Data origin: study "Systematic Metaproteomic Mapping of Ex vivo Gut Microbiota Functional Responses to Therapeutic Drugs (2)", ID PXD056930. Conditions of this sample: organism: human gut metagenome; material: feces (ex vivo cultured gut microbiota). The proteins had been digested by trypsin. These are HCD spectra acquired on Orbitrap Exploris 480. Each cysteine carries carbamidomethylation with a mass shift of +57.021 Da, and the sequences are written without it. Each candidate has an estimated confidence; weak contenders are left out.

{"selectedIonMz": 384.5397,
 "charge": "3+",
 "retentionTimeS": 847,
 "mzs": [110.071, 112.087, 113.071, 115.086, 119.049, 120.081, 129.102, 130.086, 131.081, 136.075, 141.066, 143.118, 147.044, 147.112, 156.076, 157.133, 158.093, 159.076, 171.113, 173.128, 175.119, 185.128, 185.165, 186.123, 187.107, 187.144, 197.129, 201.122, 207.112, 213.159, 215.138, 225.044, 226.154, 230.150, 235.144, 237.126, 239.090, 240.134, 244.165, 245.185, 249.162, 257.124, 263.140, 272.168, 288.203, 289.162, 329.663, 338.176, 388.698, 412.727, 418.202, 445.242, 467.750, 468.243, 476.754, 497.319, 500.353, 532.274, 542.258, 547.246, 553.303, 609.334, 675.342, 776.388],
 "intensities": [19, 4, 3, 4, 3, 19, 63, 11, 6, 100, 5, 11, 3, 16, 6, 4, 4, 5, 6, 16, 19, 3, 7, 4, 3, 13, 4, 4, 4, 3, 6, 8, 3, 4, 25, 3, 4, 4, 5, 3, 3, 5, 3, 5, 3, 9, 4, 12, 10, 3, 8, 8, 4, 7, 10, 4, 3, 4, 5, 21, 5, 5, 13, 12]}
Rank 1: YVLTKEEGGR [confident]
Molecular formula: C50H82N14O17
Monoisotopic mass: 1150.5982 Da
Error: -0.8 ppm
Backbone bonds with an ion: 7 of 9
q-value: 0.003
Termini: one end was not made by the enzyme
Order taken from the database: Y1-V2
Fragment ions: 112.09: imm R-NH3, 136.08: imm Y, 158.09: y1-NH3, 175.12: y1, 185.17: VL-CO internal, 187.14: LT-CO internal, 197.13: LT-H2O internal, 213.16: VL internal, 215.14: LT internal, 230.15: TK internal, 235.14: a2, 263.14: b2, 289.16: y3, 329.66: y6-NH3 2+, 338.18: y6 2+, 388.70: y7 2+, 418.20: y4, 445.24: y8 2+, 547.25: y5, 675.34: y6, 776.39: y7